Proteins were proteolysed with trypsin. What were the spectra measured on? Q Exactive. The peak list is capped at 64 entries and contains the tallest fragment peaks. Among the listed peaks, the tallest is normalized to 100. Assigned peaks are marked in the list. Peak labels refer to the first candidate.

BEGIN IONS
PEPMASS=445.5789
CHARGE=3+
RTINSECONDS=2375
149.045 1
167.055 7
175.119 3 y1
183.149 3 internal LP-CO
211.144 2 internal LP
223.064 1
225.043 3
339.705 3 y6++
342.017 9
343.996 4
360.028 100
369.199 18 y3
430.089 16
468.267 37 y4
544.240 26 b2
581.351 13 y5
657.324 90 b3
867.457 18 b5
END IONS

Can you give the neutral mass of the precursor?
Using (m/z − 1.00728) × 3, the mass is 1333.715 Da.

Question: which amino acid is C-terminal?
R, arginine.

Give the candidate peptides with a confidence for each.
(tmt)-Y(ph)ALPLVGHR (high)

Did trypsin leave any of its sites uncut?
There are none.

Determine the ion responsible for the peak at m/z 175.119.
Ion: y1. m/z: 175.119. Corresponds to the last residue (R), charge 1+.